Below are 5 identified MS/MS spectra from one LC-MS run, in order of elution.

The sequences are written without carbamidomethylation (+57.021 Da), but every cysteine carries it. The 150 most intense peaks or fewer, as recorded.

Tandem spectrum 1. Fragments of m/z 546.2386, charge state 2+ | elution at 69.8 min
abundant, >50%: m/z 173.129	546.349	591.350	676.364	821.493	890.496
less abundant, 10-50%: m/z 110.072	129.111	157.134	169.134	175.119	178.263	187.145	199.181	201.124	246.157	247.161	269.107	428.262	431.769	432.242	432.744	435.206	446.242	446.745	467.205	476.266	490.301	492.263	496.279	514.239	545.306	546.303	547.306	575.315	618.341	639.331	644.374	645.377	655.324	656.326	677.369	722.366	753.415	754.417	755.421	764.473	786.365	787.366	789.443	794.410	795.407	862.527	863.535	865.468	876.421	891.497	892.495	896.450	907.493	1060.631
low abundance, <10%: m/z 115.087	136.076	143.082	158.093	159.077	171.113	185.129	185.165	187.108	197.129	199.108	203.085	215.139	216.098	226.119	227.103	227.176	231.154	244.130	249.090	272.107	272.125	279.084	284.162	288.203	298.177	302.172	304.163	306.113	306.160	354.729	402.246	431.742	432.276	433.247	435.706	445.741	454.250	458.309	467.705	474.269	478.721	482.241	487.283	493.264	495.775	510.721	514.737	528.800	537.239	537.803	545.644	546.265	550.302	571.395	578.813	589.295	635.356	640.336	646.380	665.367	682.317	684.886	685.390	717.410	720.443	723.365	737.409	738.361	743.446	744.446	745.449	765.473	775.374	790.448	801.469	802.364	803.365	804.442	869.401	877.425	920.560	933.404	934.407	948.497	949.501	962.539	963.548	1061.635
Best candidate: ASM[Oxidation]M[Oxidation]YGLMR (fairly confident, 85%)
Mods: oxidation on M3 and oxidation on M4
Bonds covered: 7 of 8
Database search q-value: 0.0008
Peak labels:
175.119  y1
306.160  y2
476.266  y4
639.331  y5
786.365  y6
933.404  y7
467.205  y7^2+
510.721  y8^2+
159.077  b2
306.113  b3
158.093  y1-17
722.366  y6-64
869.401  y7-64
435.206  y7-64^2+
478.721  y8-64^2+
514.239  precursor-64^2+
537.239  precursor-18^2+
136.076  Imm-Y
435.706  y7-64^2+ isotope
467.705  y7^2+ isotope
514.737  precursor-64^2+ isotope
640.336  y5 isotope
723.365  y6-64 isotope
787.366  y6 isotope
934.407  y7 isotope

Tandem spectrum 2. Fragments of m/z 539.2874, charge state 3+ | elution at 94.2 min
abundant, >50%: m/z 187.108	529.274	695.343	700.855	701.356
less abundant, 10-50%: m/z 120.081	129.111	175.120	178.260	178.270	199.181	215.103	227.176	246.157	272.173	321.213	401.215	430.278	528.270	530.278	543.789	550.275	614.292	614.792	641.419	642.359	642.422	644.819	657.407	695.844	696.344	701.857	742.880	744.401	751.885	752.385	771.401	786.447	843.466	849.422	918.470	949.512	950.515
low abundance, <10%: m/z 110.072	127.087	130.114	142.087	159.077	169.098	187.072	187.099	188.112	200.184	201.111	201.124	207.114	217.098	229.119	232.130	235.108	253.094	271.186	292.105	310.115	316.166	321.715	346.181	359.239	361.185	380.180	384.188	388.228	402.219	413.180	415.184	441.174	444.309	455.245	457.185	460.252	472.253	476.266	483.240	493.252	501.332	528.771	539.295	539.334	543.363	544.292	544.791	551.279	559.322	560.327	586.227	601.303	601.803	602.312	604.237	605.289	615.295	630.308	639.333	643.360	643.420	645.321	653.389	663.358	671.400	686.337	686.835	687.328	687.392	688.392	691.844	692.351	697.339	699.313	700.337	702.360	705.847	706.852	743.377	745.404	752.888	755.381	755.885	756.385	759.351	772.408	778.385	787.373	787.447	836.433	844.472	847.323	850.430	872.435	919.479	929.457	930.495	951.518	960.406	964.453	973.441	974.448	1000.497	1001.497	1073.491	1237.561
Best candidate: ILTSDHYENLALAR (confident, 99%)
Mods: none
Bonds covered: 13 of 13
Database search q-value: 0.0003
Peak labels:
175.120  y1
246.157  y2
359.239  y3
430.278  y4
543.363  y5
657.407  y6
786.447  y7
949.512  y8
543.789  y9^2+
601.303  y10^2+
644.819  y11^2+
695.343  y12^2+
751.885  y13^2+
227.176  b2
1073.491  b9
686.337  y12-18^2+
686.835  y12-17^2+
742.880  y13-18^2+
199.181  a2
441.174  internal TSDH
110.072  Imm-H
200.184  a2 isotope
544.292  y9^2+ isotope
544.791  y9^2+ 2nd isotope
601.803  y10^2+ isotope
645.321  y11^2+ isotope
695.844  y12^2+ isotope
696.344  y12^2+ 2nd isotope
743.377  y13-18^2+ isotope
752.385  y13^2+ isotope
752.888  y13^2+ 2nd isotope
787.447  y7 isotope
950.515  y8 isotope
951.518  y8 2nd isotope

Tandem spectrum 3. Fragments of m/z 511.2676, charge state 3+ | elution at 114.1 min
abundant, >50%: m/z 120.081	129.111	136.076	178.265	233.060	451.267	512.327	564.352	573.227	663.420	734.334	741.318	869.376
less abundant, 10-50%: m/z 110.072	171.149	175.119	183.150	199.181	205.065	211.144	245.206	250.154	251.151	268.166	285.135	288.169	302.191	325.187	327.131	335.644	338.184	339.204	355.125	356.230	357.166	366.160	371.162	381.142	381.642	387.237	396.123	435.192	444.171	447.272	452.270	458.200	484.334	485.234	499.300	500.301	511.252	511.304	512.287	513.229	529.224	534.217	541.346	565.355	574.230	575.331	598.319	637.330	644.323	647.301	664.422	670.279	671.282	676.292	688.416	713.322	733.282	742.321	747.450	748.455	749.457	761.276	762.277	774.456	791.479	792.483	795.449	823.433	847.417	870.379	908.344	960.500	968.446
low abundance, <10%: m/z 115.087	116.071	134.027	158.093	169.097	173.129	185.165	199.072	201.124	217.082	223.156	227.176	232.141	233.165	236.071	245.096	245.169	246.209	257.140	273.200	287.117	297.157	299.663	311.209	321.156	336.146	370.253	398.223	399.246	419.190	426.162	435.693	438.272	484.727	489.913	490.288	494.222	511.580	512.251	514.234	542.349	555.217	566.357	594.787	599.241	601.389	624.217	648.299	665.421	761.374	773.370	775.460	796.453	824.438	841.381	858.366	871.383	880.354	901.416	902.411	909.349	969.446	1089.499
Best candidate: DDRADPAQVLLYR (confident, 99%)
Mods: none
Bonds covered: 9 of 12
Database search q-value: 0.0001
Peak labels:
175.119  y1
338.184  y2
451.267  y3
564.352  y4
663.420  y5
791.479  y6
458.200  b4
573.227  b5
287.117  b5^2+
670.279  b6
335.644  b6^2+
741.318  b7
371.162  b7^2+
869.376  b8
435.192  b8^2+
968.446  b9
484.727  b9^2+
158.093  y1-17
321.156  y2-17
774.456  y6-17
555.217  b5-18
327.131  b6-17^2+
713.322  a7
841.381  a8
297.157  internal PAQ
136.076  Imm-Y
336.146  b6^2+ isotope
435.693  b8^2+ isotope
452.270  y3 isotope
565.355  y4 isotope
566.357  y4 2nd isotope
574.230  b5 isotope
664.422  y5 isotope
665.421  y5 2nd isotope
671.282  b6 isotope
742.321  b7 isotope
775.460  y6-17 isotope
792.483  y6 isotope
870.379  b8 isotope
871.383  b8 2nd isotope
969.446  b9 isotope

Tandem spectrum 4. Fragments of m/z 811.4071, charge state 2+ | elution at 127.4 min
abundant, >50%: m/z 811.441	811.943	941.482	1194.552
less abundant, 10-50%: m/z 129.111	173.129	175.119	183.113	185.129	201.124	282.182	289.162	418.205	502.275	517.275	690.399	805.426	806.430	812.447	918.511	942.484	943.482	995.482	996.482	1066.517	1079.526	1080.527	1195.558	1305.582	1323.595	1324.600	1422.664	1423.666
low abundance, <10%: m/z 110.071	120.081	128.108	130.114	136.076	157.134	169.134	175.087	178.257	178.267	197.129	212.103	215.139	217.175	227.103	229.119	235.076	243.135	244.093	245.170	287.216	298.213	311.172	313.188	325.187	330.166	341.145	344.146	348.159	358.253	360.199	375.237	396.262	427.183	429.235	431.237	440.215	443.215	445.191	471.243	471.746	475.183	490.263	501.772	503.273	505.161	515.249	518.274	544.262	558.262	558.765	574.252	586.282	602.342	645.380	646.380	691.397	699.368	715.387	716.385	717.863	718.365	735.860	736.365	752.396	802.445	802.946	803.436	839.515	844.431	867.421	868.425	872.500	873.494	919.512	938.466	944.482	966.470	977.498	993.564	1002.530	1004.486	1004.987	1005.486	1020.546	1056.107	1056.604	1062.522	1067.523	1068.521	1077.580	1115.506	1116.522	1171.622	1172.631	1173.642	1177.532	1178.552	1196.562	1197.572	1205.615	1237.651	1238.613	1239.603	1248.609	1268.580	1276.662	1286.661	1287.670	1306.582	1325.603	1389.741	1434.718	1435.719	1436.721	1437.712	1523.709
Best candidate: LALEEAGADYVDVTR (fairly confident, 90%)
Mods: none
Bonds covered: 10 of 14
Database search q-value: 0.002
Peak labels:
175.119  y1
375.237  y3
490.263  y4
752.396  y6
867.421  y7
938.466  y8
995.482  y9
1066.517  y10
185.129  b2
298.213  b3
157.134  a2
136.076  Imm-Y
868.425  y7 isotope
996.482  y9 isotope
1067.523  y10 isotope
1068.521  y10 2nd isotope

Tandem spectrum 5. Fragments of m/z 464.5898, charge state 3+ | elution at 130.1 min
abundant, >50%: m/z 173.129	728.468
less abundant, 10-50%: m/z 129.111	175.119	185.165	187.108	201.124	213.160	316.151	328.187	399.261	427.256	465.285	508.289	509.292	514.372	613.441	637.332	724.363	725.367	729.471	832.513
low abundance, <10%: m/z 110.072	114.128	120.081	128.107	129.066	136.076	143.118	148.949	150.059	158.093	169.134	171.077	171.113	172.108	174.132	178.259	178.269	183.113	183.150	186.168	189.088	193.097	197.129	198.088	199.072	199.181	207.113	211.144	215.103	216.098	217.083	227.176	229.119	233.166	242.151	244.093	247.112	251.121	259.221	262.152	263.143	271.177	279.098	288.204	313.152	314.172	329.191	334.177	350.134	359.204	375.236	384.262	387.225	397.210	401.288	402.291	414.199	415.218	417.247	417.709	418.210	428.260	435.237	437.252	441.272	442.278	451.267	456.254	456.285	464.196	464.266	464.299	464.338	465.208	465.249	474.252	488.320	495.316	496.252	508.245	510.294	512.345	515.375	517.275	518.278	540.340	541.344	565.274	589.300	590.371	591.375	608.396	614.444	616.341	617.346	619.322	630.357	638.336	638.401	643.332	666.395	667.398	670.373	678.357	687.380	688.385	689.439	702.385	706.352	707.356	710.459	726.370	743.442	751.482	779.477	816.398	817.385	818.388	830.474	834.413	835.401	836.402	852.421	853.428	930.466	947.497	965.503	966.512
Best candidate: VLDVLQSEGYIR (confident, 99%)
Mods: none
Bonds covered: 10 of 11
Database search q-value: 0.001
Peak labels:
175.119  y1
288.204  y2
451.267  y3
508.289  y4
637.332  y5
724.363  y6
852.421  y7
965.503  y8
213.160  b2
328.187  b3
427.256  b4
540.340  b5
158.093  y1-17
271.177  y2-17
619.322  y5-18
706.352  y6-18
834.413  y7-18
835.401  y7-17
417.709  y7-18^2+
947.497  y8-18
474.252  y8-18^2+
185.165  a2
399.261  a4
512.345  a5
334.177  internal GYI
350.134  internal EGY
441.272  internal LDVL
136.076  Imm-Y
186.168  a2 isotope
329.191  b3 isotope
418.210  y7-18^2+ isotope
428.260  b4 isotope
442.278  internal LDVL isotope
509.292  y4 isotope
510.294  y4 2nd isotope
541.344  b5 isotope
638.336  y5 isotope
707.356  y6-18 isotope
725.367  y6 isotope
726.370  y6 2nd isotope
836.402  y7-17 isotope
853.428  y7 isotope
966.512  y8 isotope
Probably co-isolated: GADVVFIAVGTPSR (3+), giving b2 129.066, b3 244.093, y2 262.152, y3 359.204, y5 517.275, b6 589.300, y6 616.341, y7 687.380, b7 702.385

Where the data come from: The sample material stems from Rhizobium etli CFN 42. Cells lysed in urea/CHAPS, reduced, alkylated with IAA, ethanol-precipitated, lysines chemically acetylated, trypsin-digested, SDC removed; nano-LC-MS/MS on Orbitrap, MaxQuant label-free identification. The sample: strain: CFN42; material: free-living cells; setting: free-living culture; time: 6 h growth; medium: minimal medium with ammonium chloride and succinate. The digestion used trypsin. Measured on LTQ (HCD).